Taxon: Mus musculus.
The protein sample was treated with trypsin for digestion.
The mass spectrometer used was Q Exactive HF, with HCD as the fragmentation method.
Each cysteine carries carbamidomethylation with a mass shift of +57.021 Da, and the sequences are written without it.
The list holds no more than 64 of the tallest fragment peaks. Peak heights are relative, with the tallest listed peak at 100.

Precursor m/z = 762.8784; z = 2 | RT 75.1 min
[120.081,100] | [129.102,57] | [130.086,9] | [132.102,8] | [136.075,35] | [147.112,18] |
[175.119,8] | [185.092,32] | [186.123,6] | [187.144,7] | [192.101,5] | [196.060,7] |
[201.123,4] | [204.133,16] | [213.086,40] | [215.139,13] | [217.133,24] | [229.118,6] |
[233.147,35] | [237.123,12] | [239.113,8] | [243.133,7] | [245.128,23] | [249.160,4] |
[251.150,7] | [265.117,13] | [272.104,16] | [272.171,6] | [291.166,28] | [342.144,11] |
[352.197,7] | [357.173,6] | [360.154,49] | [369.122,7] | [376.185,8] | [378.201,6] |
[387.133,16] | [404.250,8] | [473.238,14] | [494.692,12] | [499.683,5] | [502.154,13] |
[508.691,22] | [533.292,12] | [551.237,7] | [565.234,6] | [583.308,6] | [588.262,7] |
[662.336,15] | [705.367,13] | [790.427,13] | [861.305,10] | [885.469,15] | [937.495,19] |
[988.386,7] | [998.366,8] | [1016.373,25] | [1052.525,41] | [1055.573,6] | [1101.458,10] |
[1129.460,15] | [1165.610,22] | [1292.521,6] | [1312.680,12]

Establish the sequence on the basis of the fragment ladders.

Precursor neutral mass is 1523.742 Da (m/z 762.8784, charge state 2+).

The y series is read from the C-terminus and starts from water plus a proton (19.018):
y1 147.112: +128.094 = K
y2 204.133: +57.021 = G
y3 291.166: +87.033 = S
y4 404.250: +113.084 = L/I
y5 533.292: +129.042 = E
y6 662.336: +129.044 = E
y7 790.427: +128.091 = K
y8 937.495: +147.068 = F
y9 1052.525: +115.030 = D
y10 1165.610: +113.085 = L/I
y11 1312.680: +147.070 = F
Intact peptide (MH+) less the final y ion: 212.07 = maybe D + P; order not shown

Reading the b ions from the N-terminus, with a proton (1.007) as the start:
b2 213.086: +212.079 = maybe D + P; order not shown
b3 360.154: +147.068 = F
b4 473.238: +113.084 = L/I
b5 588.262: +115.024 = D

From these steps alone: <212.079>FLDFKEELSGK. I and L are not distinguished.

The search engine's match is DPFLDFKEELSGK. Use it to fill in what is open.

DP weighs 212.080, for the gap of 212.079.
Peptide mass: 1523.751 Da (calculated).

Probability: 99%
Peak identities: {"120.081": "Imm-F", "129.102": "y1-H2O", "130.086": "y1-NH3", "147.112": "y1", "185.092": "a2", "186.123": "y2-H2O", "201.123": "int LS", "204.133": "y2", "213.086": "b2", "215.139": "int EL-CO", "217.133": "int PF-CO", "229.118": "int LD", "243.133": "int EL", "245.128": "int PF", "291.166": "y3", "342.144": "b3-H2O", "360.154": "b3", "376.185": "int FLD", "404.250": "y4", "473.238": "b4", "533.292": "y5", "583.308": "y10²⁺", "588.262": "b5", "662.336": "y6", "705.367": "y12²⁺", "790.427": "y7", "937.495": "y8", "1052.525": "y9", "1165.610": "y10", "1312.680": "y11"}